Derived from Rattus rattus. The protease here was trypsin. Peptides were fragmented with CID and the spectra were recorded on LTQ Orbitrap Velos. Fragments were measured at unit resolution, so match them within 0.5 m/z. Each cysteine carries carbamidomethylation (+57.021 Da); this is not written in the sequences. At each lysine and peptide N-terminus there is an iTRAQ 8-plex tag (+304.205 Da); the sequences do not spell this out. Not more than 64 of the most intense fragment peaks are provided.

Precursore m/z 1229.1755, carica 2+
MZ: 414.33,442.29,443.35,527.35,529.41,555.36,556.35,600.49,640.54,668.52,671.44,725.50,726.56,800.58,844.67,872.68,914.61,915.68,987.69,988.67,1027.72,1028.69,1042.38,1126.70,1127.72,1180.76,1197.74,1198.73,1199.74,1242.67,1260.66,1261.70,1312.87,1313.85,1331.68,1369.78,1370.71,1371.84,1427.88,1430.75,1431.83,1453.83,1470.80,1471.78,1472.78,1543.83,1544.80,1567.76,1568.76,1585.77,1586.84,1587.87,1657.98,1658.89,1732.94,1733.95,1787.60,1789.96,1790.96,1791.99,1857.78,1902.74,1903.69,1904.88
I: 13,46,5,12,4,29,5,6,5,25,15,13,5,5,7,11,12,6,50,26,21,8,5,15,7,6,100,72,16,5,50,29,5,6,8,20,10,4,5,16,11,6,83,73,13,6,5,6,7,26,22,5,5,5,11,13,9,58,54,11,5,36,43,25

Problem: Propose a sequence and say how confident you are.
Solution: HILGFDTGDAVLNEAAQILR
Estimated confidence: confident

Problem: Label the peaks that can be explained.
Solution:
1197.74: y11
1470.80: y14
1471.78: y14 iso1
1198.73: y11 iso1
1789.96: y17
1790.96: y17 iso1
987.69: b6
1260.66: b9
442.29: b1
555.36: b2
1261.70: b9 iso1
1585.77: y15
988.67: b6 iso1
668.52: b3
1586.84: y15 iso1
1027.72: y9
1369.78: y13
1430.75: b11
671.44: y6
1126.70: y10
1733.95: y16 iso1
414.33: a1
725.50: b4
914.61: y8
527.35: a2
1732.94: y16
872.68: b5
1431.83: b11 iso1
1370.71: y13 iso1
1331.68: b10
1028.69: y9 iso1
844.67: a5
1568.76: y15-NH3
1180.76: y11-NH3
915.68: y8 iso1
1543.83: b12
600.49: y5
1453.83: y14-NH3
1567.76: y15-H2O
443.35: b1 iso1
800.58: y7
1544.80: b12 iso1
556.35: b2 iso1
726.56: b4 iso1
640.54: a3
1657.98: b13
1658.89: b13 iso1
1312.87: y12
1242.67: b9-H2O
529.41: y4

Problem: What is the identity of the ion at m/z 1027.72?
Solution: What appears at m/z 1027.72 is y9, namely the last 9 residues (LNEAAQILR), charge 1+.

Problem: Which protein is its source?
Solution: RNA transcription, translation and transport factor protein (Rtraf, Q6QI16, Rattus norvegicus), residues 238 to 257 (shared; other genes: 1).